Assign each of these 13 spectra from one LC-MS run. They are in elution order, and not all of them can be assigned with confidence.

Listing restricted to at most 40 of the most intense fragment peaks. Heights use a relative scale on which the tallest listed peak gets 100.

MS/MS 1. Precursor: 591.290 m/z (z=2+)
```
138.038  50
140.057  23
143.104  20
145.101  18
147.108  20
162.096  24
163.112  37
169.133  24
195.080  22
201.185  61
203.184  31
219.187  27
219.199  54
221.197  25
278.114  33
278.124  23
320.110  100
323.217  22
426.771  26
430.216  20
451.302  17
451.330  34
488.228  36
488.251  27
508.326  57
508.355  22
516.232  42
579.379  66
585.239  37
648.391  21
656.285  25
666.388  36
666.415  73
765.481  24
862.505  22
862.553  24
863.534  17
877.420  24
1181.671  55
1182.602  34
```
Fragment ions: no assignments
Potential peptides: unidentified

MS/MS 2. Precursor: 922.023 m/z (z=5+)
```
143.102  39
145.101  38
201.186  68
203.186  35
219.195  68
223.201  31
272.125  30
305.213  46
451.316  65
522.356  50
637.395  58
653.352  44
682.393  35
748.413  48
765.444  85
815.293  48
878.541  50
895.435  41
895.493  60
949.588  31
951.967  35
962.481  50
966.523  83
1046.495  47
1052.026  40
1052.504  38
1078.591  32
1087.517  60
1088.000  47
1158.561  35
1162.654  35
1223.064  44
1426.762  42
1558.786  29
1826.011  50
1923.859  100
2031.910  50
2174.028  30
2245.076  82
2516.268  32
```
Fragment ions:
int(EAA) 272.125
whole tag 305.213
y1 451.316
y2 522.356
y4-NH3 748.413
y4 765.444
b12++ 951.967
b15++ 1087.517
b17++ 1158.561
b18++ 1223.064
b8 1426.762
b15 2174.028
b16 2245.076
Potential peptides:
#1 [+304.2054]-ESAGEDTK[+304.2054]METDEAAAAEAPAPPSSTDNDVNMQDAK[+304.2054] [very likely, 90%]
Share of listed intensity explained: 34%; Source protein: Uncharacterized protein (Ahy_A07g037359, A0A445CIH8)

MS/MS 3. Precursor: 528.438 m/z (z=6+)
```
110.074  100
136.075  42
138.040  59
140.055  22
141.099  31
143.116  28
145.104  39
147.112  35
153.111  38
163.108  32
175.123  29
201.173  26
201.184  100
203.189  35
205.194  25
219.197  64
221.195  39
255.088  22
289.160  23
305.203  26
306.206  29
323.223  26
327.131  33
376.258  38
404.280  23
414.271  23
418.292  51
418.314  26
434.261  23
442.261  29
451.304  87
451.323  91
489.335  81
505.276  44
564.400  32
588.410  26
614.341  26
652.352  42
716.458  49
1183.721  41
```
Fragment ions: no assignments
Potential peptides: no reliable match

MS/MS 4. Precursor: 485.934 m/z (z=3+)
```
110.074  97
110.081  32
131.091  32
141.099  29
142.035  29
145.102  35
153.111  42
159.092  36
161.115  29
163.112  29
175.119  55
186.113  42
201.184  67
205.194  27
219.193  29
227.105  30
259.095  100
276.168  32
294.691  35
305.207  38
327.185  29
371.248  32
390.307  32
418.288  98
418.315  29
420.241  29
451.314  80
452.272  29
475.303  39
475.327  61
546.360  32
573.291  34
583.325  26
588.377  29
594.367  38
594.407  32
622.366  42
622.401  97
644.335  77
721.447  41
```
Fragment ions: no assignments
Potential peptides: unidentified

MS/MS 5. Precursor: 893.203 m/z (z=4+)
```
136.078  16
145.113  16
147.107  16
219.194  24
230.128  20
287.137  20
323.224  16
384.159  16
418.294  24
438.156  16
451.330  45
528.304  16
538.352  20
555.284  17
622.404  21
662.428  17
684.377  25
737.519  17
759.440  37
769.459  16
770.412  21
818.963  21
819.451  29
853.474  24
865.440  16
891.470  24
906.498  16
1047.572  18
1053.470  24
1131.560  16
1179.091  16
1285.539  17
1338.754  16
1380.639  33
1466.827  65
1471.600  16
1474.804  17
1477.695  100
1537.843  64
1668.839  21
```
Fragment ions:
immonium Y 136.078
b7++ 684.377
b1 737.519
b10++ 818.963
b11-H2O++ 853.474
y7 891.470
y11 1380.639
b8 1466.827
y12 1477.695
b9 1537.843
Potential peptides:
#1 [+304.2054]-K[+304.2054]LDSGEEVAVSAQLGPPNYDNDLVFQR [very likely, 90%]
Share of listed intensity explained: 39%

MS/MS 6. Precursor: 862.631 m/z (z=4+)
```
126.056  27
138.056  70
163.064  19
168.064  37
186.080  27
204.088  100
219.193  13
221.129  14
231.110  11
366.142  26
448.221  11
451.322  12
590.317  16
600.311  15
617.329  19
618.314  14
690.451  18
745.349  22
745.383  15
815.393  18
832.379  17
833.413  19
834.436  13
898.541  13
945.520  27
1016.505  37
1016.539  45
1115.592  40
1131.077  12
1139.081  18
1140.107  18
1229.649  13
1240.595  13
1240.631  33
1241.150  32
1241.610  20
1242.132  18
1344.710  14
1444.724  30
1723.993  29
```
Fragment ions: no assignments
Potential peptides: unassigned

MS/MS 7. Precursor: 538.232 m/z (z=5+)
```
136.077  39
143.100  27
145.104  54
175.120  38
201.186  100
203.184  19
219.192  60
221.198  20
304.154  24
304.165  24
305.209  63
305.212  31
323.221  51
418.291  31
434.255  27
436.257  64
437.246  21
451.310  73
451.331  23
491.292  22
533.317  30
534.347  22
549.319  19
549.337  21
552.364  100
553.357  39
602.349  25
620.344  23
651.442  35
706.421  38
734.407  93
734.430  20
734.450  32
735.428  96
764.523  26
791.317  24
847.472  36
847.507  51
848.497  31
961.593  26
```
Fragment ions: no assignments
Potential peptides: unidentified

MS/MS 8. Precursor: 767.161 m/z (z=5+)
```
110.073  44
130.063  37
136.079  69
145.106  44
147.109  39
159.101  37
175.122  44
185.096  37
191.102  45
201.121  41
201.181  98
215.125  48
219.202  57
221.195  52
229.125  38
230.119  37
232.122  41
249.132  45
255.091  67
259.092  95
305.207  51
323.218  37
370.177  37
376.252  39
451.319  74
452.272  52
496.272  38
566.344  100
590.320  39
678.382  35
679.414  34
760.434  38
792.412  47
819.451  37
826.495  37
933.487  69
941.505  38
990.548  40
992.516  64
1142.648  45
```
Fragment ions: no assignments
Potential peptides: no reliable match

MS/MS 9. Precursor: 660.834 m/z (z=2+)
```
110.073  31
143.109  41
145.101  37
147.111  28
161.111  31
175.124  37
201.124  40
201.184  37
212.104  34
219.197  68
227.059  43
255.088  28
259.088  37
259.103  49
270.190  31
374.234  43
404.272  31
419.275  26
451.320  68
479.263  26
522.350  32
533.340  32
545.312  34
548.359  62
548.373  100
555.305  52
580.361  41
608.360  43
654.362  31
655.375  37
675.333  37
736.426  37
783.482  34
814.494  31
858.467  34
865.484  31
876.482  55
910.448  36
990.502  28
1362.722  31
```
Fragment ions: no assignments
Potential peptides: none found

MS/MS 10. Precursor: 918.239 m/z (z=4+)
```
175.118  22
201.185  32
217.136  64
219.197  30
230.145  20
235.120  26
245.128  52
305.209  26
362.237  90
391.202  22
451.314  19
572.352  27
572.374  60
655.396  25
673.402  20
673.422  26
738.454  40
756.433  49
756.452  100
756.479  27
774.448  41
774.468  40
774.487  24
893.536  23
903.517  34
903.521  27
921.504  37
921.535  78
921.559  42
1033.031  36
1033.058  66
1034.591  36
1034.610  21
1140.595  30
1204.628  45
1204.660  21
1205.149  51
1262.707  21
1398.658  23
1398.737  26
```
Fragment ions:
y1 175.118
int(PH) 235.120
int(PF) 245.128
b1 362.237
b3 572.374
b4-H2O 655.396
b4 673.422
b5-H2O 756.452
b5 774.468
a6 893.536
b6-H2O 903.521
b6 921.535
y14++ 1033.058
b7 1034.610
y9 1140.595
y17++ 1204.660
b9 1262.707
Potential peptides:
#1 [+304.2054]-GPITTFIVEPFVPHK[+304.2054]EEFYLNIVSER [very likely, 90%]
Share of listed intensity explained: 48%; Source protein: ATP citrate synthase (Ahy_A05g025243, A0A445D8E6); Position in protein: 109-134

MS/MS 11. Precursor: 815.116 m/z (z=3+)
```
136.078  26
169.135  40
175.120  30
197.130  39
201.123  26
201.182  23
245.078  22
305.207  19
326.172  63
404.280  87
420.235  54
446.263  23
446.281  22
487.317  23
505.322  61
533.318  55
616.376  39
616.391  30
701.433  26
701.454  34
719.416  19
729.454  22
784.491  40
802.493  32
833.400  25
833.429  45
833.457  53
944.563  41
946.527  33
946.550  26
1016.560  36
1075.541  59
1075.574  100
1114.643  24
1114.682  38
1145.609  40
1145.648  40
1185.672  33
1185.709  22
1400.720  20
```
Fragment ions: no assignments
Potential peptides: no reliable match

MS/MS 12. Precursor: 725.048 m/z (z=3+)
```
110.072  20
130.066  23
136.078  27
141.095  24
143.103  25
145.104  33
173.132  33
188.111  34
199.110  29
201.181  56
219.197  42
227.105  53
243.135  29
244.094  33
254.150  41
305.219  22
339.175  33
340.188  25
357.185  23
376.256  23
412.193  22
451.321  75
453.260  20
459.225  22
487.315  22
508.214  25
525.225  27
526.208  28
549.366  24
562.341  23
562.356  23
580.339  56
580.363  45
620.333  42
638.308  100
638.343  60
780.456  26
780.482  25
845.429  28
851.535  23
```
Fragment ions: no assignments
Potential peptides: not identified

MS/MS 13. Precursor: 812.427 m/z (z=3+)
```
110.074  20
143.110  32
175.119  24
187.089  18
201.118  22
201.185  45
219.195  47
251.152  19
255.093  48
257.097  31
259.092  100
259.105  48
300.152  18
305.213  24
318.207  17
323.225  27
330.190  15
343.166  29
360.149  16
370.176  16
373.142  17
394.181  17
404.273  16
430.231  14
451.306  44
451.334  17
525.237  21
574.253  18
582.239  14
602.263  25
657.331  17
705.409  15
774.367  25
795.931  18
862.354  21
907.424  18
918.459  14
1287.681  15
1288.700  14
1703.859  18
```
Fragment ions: no assignments
Potential peptides: no peptide assigned

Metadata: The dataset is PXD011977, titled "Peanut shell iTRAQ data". The biological source of the sample is Arachis hypogaea. Sample details: run type: fraction series; material: shell; extract: high-pH reversed-phase peptide fraction; itraq channels: mixed treatment conditions. The protease here was trypsin. These spectra were measured on TripleTOF 5600.